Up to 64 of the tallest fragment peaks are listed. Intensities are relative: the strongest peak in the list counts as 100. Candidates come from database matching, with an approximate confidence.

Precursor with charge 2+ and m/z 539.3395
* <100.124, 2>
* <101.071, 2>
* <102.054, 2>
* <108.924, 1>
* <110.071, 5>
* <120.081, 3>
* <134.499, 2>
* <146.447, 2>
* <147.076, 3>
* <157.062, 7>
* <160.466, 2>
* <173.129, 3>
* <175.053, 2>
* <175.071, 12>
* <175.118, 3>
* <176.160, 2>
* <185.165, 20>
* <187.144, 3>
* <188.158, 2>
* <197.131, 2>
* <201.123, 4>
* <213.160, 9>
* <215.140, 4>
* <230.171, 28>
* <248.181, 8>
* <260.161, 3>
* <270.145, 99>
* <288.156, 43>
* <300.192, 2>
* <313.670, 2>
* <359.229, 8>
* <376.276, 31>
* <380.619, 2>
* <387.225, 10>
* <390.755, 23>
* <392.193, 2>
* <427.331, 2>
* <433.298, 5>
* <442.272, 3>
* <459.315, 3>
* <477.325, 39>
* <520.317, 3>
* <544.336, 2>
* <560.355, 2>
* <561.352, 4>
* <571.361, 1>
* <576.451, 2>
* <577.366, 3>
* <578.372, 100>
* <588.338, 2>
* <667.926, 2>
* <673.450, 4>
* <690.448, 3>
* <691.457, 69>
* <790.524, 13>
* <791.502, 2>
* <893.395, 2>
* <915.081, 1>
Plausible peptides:
1) SSLVITTK(tmt) (prob. 0.99)
PTMs: a TMT 6/10/11-plex tag on K8
Molecular formula: C45[13C]4H89N10[15N]O15
Precursor mass error: +0.0 ppm
Intensity explained: 84%
Precursor neutral mass: 1076.664 Da
Order not fixed by the main ion series: none
Fragment assignments: 578.372 is y_3; 270.145 is b_3-H2O; 691.457 is y_4; 288.156 is b_3; 477.325 is y_2; 376.276 is y_1; 230.171 is intact tag; 185.165 is int. LV-CO; 790.524 is y_5; 175.071 is b_2; 387.225 is b_4; 213.160 is int. LV; 359.229 is a_4; 157.062 is b_2-H2O; 215.140 is int. IT; 201.123 is int. SL; 673.450 is y_4-H2O; 561.352 is y_3-NH3; 173.129 is int. SL-CO; 260.161 is a_3; 147.076 is a_2; 459.315 is y_2-H2O; 187.144 is int. IT-CO; 300.192 is int. SLV; 197.131 is int. IT-H2O

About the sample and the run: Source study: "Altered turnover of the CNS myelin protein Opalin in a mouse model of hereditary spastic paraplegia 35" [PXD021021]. Sample source (organism): Mus musculus. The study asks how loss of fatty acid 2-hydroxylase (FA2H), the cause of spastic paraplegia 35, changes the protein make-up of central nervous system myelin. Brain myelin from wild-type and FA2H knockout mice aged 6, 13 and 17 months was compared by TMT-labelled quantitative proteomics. The digest was prepared with trypsin. Acquisition instrument: LTQ Orbitrap Velos. These are deconvoluted peaks, so an ion of higher charge, the precursor included, can appear at its 1+ m/z.